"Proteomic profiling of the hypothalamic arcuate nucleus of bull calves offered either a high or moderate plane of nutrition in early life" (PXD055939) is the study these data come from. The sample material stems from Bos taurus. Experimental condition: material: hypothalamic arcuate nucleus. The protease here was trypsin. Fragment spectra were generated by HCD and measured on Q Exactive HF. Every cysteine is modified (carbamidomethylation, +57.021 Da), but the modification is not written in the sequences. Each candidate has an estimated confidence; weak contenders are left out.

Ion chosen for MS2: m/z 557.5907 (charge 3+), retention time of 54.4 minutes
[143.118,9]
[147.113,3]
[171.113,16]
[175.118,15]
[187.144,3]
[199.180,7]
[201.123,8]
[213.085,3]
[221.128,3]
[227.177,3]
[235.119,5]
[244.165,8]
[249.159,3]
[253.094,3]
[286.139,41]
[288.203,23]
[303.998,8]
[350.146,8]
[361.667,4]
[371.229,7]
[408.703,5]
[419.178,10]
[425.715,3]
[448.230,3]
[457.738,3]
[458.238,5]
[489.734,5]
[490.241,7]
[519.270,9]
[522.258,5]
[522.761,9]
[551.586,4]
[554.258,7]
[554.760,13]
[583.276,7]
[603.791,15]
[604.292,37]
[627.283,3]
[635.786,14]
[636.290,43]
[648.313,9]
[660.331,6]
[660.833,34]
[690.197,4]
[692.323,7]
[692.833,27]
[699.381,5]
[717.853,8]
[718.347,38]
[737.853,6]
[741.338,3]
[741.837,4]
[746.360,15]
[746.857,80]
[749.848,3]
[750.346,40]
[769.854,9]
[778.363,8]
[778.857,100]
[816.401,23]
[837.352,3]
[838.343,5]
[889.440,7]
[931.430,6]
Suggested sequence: QETFPHDPAEALCR, probability 90%
Modified residues: only the fixed ones
Elemental formula: C71H107N21O24S
Precursor mass error: -0.9 ppm
Protein match: Protein phosphatase 1E (PPM1E, F1N580)
Location: 294-307
Species: Bos taurus
Observed mass: 1669.750 Da
Order not shown by the fragments: Q1-F4, P5-H6, P8-A9, L12-C13
Assignments:
[143.118,9] "n/a"
[147.113,3] "n/a"
[171.113,16] "n/a"
[175.118,15] "y1"
[187.144,3] "n/a"
[199.180,7] "n/a"
[201.123,8] "n/a"
[213.085,3] "n/a"
[221.128,3] "n/a"
[227.177,3] "n/a"
[235.119,5] "n/a"
[244.165,8] "n/a"
[249.159,3] "n/a"
[253.094,3] "n/a"
[286.139,41] "n/a"
[288.203,23] "n/a"
[303.998,8] "n/a"
[350.146,8] "n/a"
[361.667,4] "b6-18(2+)"
[371.229,7] "n/a"
[408.703,5] "y7(2+)"
[419.178,10] "b7-18(2+)"
[425.715,3] "n/a"
[448.230,3] "y3"
[457.738,3] "n/a"
[458.238,5] "n/a"
[489.734,5] "n/a"
[490.241,7] "n/a"
[519.270,9] "y4"
[522.258,5] "n/a"
[522.761,9] "n/a"
[551.586,4] "prec-18(3+)"
[554.258,7] "n/a"
[554.760,13] "n/a"
[583.276,7] "y10(2+)"
[603.791,15] "n/a"
[604.292,37] "n/a"
[627.283,3] "n/a"
[635.786,14] "n/a"
[636.290,43] "n/a"
[648.313,9] "y5"
[660.331,6] "n/a"
[660.833,34] "n/a"
[690.197,4] "n/a"
[692.323,7] "n/a"
[692.833,27] "n/a"
[699.381,5] "n/a"
[717.853,8] "n/a"
[718.347,38] "n/a"
[737.853,6] "n/a"
[741.338,3] "n/a"
[741.837,4] "n/a"
[746.360,15] "n/a"
[746.857,80] "n/a"
[749.848,3] "n/a"
[750.346,40] "n/a"
[769.854,9] "n/a"
[778.363,8] "n/a"
[778.857,100] "n/a"
[816.401,23] "y7"
[837.352,3] "b7-18"
[838.343,5] "b7-17"
[889.440,7] "n/a"
[931.430,6] "y8"